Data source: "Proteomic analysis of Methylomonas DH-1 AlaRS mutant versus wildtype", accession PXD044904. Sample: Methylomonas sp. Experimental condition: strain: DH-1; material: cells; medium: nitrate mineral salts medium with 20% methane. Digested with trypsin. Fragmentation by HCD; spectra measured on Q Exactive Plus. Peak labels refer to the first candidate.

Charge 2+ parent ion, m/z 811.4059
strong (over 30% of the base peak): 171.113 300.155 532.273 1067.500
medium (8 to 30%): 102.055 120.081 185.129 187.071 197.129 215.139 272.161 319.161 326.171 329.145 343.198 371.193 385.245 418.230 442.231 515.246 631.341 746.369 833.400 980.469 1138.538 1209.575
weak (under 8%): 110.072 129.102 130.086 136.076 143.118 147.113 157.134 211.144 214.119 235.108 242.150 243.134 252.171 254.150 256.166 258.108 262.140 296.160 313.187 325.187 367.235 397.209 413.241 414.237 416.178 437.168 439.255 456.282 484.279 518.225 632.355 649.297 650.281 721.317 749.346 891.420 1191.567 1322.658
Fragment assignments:
147.113 y1
262.140 y2
319.161 y3
418.230 y4
532.273 y5
631.341 y6
746.369 y7
833.400 y8
980.469 y9
1067.500 y10
1138.538 y11
1209.575 y12
1322.658 y13
171.113 b2
300.155 b3
413.241 b4
484.279 b5
129.102 y1-18
130.086 y1-17
515.246 y5-17
1191.567 y12-18
143.118 a2
272.161 a3
385.245 a4
456.282 a5
157.134 int(IA-28)
185.129 int(IA)
187.071 int(GE)
214.119 int(VN)
215.139 int(EI-28)
235.108 int(SF)
243.134 int(EI)
256.166 int(IAA)
313.187 int(VNV)
329.145 int(DVN)
343.198 int(IAAS)
371.193 int(GEIA)
416.178 int(SDVN)
437.168 int(SFSD)
102.055 immonium E
120.081 immonium F
Interpretation: IGEIAASFSDVNVGDK
Chance of being right: 0.99
Modified residues: none | Elemental formula: C70H112N18O26 | Explained intensity: 84% | Observed mass: 1620.797 Da | Residues the ladder does not order: I1-G2